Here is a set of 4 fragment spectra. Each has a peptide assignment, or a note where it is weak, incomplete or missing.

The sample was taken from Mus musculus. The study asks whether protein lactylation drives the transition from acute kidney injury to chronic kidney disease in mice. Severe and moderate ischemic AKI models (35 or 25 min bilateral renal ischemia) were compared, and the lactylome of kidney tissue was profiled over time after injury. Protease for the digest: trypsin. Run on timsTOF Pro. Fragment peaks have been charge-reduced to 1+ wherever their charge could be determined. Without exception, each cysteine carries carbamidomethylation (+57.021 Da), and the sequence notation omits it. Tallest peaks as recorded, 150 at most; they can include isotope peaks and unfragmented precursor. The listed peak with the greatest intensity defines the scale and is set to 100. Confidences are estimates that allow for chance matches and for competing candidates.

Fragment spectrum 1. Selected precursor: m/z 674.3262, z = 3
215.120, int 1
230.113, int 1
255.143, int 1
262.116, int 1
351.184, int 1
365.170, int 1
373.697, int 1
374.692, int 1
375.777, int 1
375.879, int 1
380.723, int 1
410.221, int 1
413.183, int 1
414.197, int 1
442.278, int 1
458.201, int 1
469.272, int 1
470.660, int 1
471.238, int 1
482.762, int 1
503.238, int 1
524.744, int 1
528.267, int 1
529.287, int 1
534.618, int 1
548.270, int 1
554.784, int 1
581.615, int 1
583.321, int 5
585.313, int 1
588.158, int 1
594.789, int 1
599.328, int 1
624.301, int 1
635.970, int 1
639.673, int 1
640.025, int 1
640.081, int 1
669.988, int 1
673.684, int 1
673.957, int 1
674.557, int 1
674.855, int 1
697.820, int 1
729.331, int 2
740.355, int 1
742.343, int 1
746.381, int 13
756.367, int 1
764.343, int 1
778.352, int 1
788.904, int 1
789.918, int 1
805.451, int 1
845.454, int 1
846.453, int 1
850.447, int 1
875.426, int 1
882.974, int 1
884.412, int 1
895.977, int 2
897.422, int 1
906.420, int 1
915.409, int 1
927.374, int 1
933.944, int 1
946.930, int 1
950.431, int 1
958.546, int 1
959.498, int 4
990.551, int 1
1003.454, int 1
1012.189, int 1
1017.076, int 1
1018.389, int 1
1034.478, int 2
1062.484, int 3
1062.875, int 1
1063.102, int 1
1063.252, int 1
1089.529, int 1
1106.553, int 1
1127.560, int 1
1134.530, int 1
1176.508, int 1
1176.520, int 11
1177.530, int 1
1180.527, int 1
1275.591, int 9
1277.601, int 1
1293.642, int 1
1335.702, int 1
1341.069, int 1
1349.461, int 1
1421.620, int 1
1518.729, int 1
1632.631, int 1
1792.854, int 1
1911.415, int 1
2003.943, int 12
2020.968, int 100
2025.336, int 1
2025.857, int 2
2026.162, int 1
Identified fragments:
m/z 255.14: y2
m/z 469.27: y3
m/z 583.32: y4
m/z 746.38: y5
m/z 373.70: y5 2+
m/z 845.45: y6
m/z 959.50: y7
m/z 1106.55: y8
m/z 1518.73: y11
m/z 1792.85: y13
m/z 503.24: b4
m/z 729.33: b6
m/z 365.17: b6 2+
m/z 915.41: b7
m/z 1062.48: b8
m/z 1176.52: b9
m/z 1275.59: b10
m/z 1089.53: y8-NH3
m/z 1421.62: b11-NH3
m/z 2020.97: parent
m/z 413.18: PEW internal
m/z 1177.53: b9 isotope
Proposed peptides:
1. LDHHPEWFNVYNK(+86.04)VH - toss-up, 40%
2. something else - toss-up, 60%
Precursor neutral mass: 2019.957 Da

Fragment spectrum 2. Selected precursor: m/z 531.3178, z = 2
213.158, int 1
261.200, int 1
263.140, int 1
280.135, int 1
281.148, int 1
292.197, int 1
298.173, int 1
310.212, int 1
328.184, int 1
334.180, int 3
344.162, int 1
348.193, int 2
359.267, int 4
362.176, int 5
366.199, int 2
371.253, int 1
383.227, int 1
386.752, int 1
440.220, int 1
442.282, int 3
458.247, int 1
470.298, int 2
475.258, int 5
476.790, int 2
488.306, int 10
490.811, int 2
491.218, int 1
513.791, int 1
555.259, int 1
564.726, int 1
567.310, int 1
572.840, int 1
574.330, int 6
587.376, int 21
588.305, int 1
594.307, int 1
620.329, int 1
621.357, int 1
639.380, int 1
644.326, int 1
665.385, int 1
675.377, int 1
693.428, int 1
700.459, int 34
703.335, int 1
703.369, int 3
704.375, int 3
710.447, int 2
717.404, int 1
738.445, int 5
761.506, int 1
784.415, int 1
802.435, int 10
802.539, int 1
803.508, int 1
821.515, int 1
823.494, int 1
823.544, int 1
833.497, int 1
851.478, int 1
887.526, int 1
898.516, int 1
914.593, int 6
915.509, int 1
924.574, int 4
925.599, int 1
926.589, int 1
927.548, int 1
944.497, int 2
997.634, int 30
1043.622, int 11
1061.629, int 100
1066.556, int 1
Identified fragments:
m/z 359.27: y3
m/z 488.31: y4
m/z 587.38: y5
m/z 700.46: y6
m/z 914.59: y7
m/z 362.18: b2
m/z 475.26: b3
m/z 574.33: b4
m/z 703.37: b5
m/z 802.44: b6
m/z 915.51: b7
m/z 470.30: y4-H2O
m/z 298.17: b2-CH4SO
m/z 344.16: b2-H2O
m/z 784.42: b6-H2O
m/z 334.18: a2
m/z 675.38: a5
m/z 887.53: a7
m/z 1061.63: parent
m/z 328.18: VEV internal
Proposed peptides:
1. M(+15.99)K(+86.04)LVEVIK - very likely, 90%
Modified residues: oxidation on M1 and hydroxyisobutyrylation on K2
Intensity explained: 68%
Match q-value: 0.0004
From protein: Hydroxyacyl-coenzyme A dehydrogenase, mitochondrial (Hadh, Q61425)
Precursor neutral mass: 1060.621 Da

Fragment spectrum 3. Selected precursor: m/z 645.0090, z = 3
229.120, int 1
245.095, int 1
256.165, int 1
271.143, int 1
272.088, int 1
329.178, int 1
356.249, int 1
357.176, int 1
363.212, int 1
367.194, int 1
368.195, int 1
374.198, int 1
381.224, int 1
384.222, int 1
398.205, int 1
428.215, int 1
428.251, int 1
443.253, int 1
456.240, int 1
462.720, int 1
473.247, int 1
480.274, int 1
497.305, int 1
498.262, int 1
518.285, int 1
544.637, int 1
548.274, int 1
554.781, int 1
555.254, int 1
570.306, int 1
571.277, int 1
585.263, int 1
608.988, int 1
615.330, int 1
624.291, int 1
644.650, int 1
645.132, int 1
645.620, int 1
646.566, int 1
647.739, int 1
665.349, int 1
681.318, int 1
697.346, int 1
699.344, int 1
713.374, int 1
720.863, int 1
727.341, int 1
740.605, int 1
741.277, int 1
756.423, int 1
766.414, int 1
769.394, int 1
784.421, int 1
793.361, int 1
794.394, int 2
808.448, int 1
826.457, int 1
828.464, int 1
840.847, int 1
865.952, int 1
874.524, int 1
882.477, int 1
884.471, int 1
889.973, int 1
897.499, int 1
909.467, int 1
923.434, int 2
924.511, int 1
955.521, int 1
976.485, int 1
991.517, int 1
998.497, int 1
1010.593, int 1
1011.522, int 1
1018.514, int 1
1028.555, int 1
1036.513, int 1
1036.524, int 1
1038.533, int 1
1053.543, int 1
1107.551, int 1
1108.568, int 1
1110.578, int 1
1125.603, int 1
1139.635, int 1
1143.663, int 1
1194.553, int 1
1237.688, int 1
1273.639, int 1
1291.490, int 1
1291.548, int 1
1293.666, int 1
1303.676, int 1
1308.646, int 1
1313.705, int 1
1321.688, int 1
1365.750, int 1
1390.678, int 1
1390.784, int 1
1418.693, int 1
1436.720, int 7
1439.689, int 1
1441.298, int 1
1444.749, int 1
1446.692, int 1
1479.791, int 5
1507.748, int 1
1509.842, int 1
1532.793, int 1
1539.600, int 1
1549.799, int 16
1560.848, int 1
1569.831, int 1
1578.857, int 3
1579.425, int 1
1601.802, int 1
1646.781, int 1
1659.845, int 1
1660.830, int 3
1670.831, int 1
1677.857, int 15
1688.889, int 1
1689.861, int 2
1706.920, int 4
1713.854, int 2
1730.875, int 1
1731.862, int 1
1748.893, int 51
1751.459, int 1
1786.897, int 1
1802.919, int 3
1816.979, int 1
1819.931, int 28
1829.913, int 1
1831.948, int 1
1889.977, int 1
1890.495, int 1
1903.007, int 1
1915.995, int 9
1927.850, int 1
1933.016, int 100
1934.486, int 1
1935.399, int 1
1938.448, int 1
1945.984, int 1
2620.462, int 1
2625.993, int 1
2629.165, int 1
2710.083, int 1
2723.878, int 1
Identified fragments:
m/z 381.22: y3
m/z 518.29: y4
m/z 665.35: y5
m/z 794.39: y6
m/z 923.43: y7
m/z 1036.52: y8
m/z 1107.55: y9
m/z 1321.69: y10
m/z 1436.72: y11
m/z 1549.80: y12
m/z 1677.86: y13
m/z 1748.89: y14
m/z 1819.93: y15
m/z 256.17: b3
m/z 384.22: b4
m/z 497.31: b5
m/z 897.50: b8
m/z 1010.59: b9
m/z 1139.64: b10
m/z 1689.86: b14
m/z 1786.90: b15
m/z 363.21: y3-H2O
m/z 1018.51: y8-H2O
m/z 1303.68: y10-H2O
m/z 1418.69: y11-H2O
m/z 1659.85: y13-H2O
m/z 1660.83: y13-NH3
m/z 1730.88: y14-H2O
m/z 1731.86: y14-NH3
m/z 865.95: y14-H2O 2+
m/z 1802.92: y15-NH3
m/z 367.19: b4-NH3
m/z 808.45: b7-H2O
m/z 1933.02: parent
m/z 229.12: LD internal
m/z 357.18: QLD internal
m/z 428.22: AQLD internal
Proposed peptides:
1. LAAQLDK(+86.04)ALEEFHHPK - likely, 80%
2. something else - long shot, 20%
Precursor neutral mass: 1932.005 Da

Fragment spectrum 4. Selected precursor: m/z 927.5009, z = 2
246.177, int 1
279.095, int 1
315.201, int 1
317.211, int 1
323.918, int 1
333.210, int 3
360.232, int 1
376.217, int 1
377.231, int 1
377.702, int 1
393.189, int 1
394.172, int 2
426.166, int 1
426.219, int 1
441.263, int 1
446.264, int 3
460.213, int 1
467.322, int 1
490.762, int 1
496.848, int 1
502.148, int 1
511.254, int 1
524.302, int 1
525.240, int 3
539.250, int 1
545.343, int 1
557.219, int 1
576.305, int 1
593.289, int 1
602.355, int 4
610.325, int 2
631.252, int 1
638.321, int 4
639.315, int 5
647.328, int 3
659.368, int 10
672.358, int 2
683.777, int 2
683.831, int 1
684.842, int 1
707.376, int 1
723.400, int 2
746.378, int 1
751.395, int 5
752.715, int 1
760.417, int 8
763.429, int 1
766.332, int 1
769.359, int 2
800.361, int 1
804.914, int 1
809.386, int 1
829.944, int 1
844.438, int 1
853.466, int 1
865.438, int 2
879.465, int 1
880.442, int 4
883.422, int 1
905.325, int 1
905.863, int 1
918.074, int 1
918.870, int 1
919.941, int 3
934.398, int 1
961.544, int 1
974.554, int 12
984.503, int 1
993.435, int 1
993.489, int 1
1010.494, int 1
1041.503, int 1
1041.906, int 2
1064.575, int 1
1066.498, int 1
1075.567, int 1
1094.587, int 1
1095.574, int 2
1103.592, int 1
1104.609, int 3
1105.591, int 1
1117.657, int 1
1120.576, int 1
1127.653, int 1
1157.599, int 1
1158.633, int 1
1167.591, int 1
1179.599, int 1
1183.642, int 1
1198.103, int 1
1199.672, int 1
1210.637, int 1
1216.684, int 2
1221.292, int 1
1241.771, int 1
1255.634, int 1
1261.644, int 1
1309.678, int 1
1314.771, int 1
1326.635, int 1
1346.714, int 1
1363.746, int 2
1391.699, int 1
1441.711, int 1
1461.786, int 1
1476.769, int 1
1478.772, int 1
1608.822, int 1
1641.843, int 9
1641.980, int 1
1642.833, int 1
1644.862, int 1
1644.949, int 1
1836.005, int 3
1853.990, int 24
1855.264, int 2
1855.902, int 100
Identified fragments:
m/z 246.18: y2
m/z 446.26: y4
m/z 602.36: y6
m/z 659.37: y7
m/z 760.42: y8
m/z 974.55: y9
m/z 1103.59: y10
m/z 1216.68: y11
m/z 1363.75: y12
m/z 1478.77: y13
m/z 1641.84: y14
m/z 376.22: b3
m/z 638.32: b5
m/z 751.40: b6
m/z 880.44: b7
m/z 1094.59: b8
m/z 1309.68: b11
m/z 1608.82: b14
m/z 804.91: b14 2+
m/z 1199.67: y11-NH3
m/z 1346.71: y12-NH3
m/z 1391.70: b12-NH3
m/z 610.33: a5
m/z 1853.99: parent
m/z 426.17: YDF internal
m/z 539.25: IYDF internal
m/z 1642.83: y14 isotope
Proposed peptides:
1. VIYDFIEK(+86.04)TGGVEAVK - very likely, 90%
Modified residues: hydroxyisobutyrylation on K8
Intensity explained: 33%
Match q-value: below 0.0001
From protein: Actin nucleation-promoting factor WASL (Wasl, Q91YD9)
Precursor neutral mass: 1852.987 Da